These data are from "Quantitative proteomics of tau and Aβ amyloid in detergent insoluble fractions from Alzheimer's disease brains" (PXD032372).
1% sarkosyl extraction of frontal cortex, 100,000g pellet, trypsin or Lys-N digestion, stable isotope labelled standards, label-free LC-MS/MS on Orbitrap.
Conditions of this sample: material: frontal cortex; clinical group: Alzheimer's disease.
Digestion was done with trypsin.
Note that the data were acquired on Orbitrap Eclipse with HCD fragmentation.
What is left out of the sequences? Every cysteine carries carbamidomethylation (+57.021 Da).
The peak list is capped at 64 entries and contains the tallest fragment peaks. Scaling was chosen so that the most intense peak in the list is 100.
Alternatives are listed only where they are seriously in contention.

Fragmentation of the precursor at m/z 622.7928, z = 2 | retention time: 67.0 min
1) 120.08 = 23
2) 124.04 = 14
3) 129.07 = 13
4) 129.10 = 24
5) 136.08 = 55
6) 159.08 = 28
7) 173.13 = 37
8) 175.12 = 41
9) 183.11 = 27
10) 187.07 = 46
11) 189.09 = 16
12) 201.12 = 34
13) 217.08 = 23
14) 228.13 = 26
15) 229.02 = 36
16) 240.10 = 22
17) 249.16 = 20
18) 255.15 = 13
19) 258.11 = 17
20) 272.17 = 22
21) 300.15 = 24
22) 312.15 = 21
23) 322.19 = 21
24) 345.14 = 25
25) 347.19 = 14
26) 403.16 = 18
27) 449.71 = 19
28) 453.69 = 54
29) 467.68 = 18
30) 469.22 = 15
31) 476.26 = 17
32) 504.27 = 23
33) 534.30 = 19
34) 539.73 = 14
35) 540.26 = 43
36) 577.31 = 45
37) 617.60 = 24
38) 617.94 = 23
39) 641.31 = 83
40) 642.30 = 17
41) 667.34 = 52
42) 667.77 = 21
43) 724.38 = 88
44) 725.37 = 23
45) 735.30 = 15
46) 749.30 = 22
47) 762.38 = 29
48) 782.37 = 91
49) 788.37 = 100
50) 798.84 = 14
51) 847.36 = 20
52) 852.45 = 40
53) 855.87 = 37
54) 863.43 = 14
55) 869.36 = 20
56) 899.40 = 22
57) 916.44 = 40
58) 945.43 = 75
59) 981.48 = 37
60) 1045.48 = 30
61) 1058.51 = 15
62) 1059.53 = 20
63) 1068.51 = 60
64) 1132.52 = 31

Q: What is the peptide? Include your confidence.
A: GELYDYISER
Probability: 99%

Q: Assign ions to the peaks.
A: 136.08 immonium Y, 159.08 a(2)+, 175.12 y(1)+, 187.07 b(2)+, 300.15 b(3)+, 504.27 y(4)+, 667.34 y(5)+, 782.37 y(6)+, 945.43 y(7)+, 1058.51 y(8)+